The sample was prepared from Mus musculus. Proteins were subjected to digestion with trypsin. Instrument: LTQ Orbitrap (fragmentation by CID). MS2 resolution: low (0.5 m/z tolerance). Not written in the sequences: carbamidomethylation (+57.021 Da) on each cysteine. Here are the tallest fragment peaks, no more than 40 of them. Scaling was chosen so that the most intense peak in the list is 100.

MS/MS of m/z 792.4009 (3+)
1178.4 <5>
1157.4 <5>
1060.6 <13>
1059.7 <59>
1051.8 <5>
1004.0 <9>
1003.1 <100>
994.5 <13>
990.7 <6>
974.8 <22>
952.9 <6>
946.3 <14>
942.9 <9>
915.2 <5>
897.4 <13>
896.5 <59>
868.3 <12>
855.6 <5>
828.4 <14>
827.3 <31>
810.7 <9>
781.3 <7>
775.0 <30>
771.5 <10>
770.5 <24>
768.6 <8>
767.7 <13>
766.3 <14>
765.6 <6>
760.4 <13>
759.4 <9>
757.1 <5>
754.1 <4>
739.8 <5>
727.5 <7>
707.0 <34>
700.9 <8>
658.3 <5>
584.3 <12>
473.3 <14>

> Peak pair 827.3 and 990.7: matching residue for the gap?
The separation is 163.4, consistent with tyrosine (Y) at residue mass 163.1.

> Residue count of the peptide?
23 residues in total.

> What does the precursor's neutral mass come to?
2374.181 Da, i.e. (m/z − 1.00728) × 3.

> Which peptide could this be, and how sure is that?
AWIGGVGDCKLGGNYGPTVAVQR
Confidence: secure

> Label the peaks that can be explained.
1003.1 is y20^2+ | 1059.7 is y21^2+ | 896.5 is y17^2+ | 707.0 is y21^3+ | 827.3 is y8 | 775.0 is b15^2+ | 770.5 is y7 | 974.8 is y19^2+ | 828.4 is y8 isotope | 946.3 is y18^2+ | 473.3 is y4 | 868.3 is y16^2+ | 584.3 is b6 | 771.5 is y7 isotope | 810.7 is y15^2+ | 942.9 is b19-18^2+ | 990.7 is y9 | 1157.4 is b11

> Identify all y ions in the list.
y4, y7, y8, y9, y15, y16, y17, y18, y19, y20 and y21.

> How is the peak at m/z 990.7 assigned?
The peak at m/z 990.7 is the ion y9, which here means the last 9 residues (YGPTVAVQR), charge 1+.